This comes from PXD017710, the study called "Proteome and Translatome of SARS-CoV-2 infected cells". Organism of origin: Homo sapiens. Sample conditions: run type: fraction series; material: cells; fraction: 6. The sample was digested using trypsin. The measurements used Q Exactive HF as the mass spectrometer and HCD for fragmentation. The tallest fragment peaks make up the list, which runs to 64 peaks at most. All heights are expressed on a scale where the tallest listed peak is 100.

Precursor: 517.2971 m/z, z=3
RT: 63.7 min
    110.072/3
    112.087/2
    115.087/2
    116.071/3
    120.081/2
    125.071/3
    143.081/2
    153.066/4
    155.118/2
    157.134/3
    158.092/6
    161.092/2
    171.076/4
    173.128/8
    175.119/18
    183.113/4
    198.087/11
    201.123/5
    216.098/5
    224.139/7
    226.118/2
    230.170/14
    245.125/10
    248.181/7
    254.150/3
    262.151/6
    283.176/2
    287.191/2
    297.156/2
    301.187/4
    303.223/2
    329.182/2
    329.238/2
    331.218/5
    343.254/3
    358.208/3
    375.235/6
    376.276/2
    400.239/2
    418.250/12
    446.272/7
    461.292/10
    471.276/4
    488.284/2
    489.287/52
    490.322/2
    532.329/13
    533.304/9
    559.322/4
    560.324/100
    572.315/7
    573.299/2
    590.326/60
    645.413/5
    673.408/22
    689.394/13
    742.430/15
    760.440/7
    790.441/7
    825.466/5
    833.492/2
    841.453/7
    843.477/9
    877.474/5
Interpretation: [TMT6plex]-TSAALSTVGSAISR
Certainty: very strong, 99%
Modifications: a TMT 6/10/11-plex tag on the N-terminus
Calculated monoisotopic mass: 1548.8674 Da
Explained intensity: 85%
Bonds covered: 13 of 13
Protein: Tumor protein D54 (TPD52L2, O43399)
Residues: 140-153
Measured neutral mass: 1548.869 Da
Peak assignments: 112.087 -> R-NH3 immonium; 115.087 -> internal AA-CO; 143.081 -> internal AA; 158.092 -> y1-NH3+; 173.128 -> internal LS-CO; 175.119 -> y1+; 183.113 -> internal LS-H2O; 198.087 -> internal GSA-H2O; 201.123 -> internal LS; 216.098 -> internal GSA; 230.170 -> whole tag; 245.125 -> y2-NH3+; 262.151 -> y2+; 303.223 -> a1+; 329.182 -> internal GSAI; 331.218 -> b1+; 358.208 -> y3-NH3+; 375.235 -> y3+; 400.239 -> b2-H2O+; 418.250 -> b2+; 446.272 -> y4+; 461.292 -> a3+; 471.276 -> b3-H2O+; 489.287 -> b3+; 532.329 -> a4+; 533.304 -> y5+; 560.324 -> b4+; 572.315 -> y6-H2O+; 573.299 -> y6-NH3+; 590.326 -> y6+; 645.413 -> a5+; 673.408 -> b5+; 689.394 -> y7+; 742.430 -> b6-H2O+; 760.440 -> b6+; 790.441 -> y8+; 843.477 -> b7-H2O+; 877.474 -> y9+